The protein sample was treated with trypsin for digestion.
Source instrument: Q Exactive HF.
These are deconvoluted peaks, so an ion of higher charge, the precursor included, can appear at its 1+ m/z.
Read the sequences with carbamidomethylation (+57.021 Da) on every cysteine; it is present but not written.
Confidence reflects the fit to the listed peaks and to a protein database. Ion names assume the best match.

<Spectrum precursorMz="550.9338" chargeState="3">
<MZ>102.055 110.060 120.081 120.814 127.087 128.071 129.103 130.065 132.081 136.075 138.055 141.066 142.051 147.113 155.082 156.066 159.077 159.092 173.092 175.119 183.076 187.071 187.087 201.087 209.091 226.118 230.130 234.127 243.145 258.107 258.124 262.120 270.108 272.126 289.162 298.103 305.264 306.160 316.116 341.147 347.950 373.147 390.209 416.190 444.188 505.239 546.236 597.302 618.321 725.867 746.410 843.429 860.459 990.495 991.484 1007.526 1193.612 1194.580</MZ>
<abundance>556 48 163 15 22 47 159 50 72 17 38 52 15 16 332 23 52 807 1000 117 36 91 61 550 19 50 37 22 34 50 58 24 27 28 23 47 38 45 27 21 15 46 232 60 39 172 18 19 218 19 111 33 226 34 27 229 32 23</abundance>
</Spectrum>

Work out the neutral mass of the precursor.
1649.780 Da, from (m/z − 1.00728) × 3.

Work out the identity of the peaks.
102.06: imm. E, 120.08: imm. F, 159.08: int(AD-CO), 159.09: imm. W, 173.09: a2, 175.12: y1, 183.08: b2-H2O, 187.07: int(AD), 201.09: b2, 230.13: int(AW-CO), 243.15: int(NK), 258.11: int(ADA), 258.12: int(AW), 262.12: int(FN), 272.13: b3, 289.16: y2, 298.10: int(EAD-H2O), 316.12: int(EAD), 390.21: y3, 444.19: int(ADAW), 505.24: y4, 597.30: y9(2+), 618.32: y5, 746.41: y6, 843.43: y7-NH3, 860.46: y7, 990.50: y8-NH3, 1007.53: y8, 1193.61: y9

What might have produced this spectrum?
#1 AEADAWFNKLDTNR (near certain, 99%)